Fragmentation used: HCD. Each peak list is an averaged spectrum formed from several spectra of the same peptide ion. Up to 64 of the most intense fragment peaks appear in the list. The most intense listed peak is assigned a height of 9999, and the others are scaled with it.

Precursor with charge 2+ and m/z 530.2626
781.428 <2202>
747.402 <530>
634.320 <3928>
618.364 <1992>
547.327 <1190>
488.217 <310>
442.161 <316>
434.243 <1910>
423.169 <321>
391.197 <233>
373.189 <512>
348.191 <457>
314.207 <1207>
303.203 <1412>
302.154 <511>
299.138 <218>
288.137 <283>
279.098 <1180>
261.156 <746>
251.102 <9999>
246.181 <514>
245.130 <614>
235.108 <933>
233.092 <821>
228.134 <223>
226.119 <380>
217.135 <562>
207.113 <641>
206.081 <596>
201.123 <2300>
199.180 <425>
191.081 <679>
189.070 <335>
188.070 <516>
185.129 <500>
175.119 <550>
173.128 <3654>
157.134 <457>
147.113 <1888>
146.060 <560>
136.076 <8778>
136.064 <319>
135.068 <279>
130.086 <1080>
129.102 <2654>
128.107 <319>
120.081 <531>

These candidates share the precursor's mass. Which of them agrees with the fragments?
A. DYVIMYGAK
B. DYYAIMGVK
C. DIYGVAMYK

Selected: B, DYYAIMGVK. Ion matches (b and y): 3 for A, 9 for B and 1 for C.

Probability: 99%
Fragment matches:
251.10 → a2
136.08 → immonium Y
129.10 → y1-H2O
781.43 → y7
618.36 → y6
434.24 → y4
147.11 → y1
303.20 → y3
547.33 → y5
279.10 → b2
130.09 → y1-NH3
235.11 → internal YA
207.11 → internal YA-CO
245.13 → internal IM
217.14 → internal IM-CO
246.18 → y2
373.19 → internal AIMG
302.15 → internal IMG
185.13 → internal AI
348.19 → internal YAI
157.13 → internal AI-CO
189.07 → internal MG
442.16 → b3
288.14 → internal MGV